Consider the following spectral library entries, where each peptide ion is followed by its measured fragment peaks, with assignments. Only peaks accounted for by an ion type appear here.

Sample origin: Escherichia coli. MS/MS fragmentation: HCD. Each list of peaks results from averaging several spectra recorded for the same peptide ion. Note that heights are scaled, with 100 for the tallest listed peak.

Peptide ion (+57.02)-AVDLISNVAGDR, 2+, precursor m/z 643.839
(101.072, 40) (a1)
(175.120, 34) (y1)
(183.113, 3) (internal-IS-H2O)
(200.140, 100) (a2)
(201.124, 5) (internal-IS)
(228.135, 30) (b2)
(343.162, 64) (b3)
(347.168, 7) (y3)
(418.205, 7) (y4)
(428.253, 3) (a4)
(456.246, 14) (b4)
(631.319, 8) (y6)
(701.318, 3) (y7-NH3)
(718.349, 51) (y7)
(831.435, 29) (y8)
(944.521, 15) (y9)
(1042.521, 4) (y10-NH3)
(1059.544, 67) (y10)
Est. probability: 0.99

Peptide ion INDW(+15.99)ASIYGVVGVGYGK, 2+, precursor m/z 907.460
(129.102, 51) (y1-H2O)
(130.086, 16) (y1-NH3)
(136.076, 67) (immonium Y)
(147.113, 31) (y1)
(186.124, 17) (y2-H2O)
(204.135, 44) (y2)
(228.135, 45) (b2)
(230.077, 17) (internal-ND)
(318.108, 22) (internal-DW(+15.99))
(343.163, 51) (b3)
(367.197, 22) (y3)
(424.219, 100) (y4)
(432.151, 27) (internal-NDW(+15.99))
(503.188, 22) (internal-NDW(+15.99)A)
(523.289, 24) (y5)
(580.311, 97) (y6)
(679.381, 59) (y7)
(685.297, 15) (b6-H2O)
(727.377, 27) (y14-H2O(2+))
(778.445, 14) (y8)
(835.469, 64) (y9)
(998.532, 86) (y10)
(1111.613, 24) (y11)
(1198.648, 48) (y12)
(1269.682, 27) (y13)
Est. probability: 0.99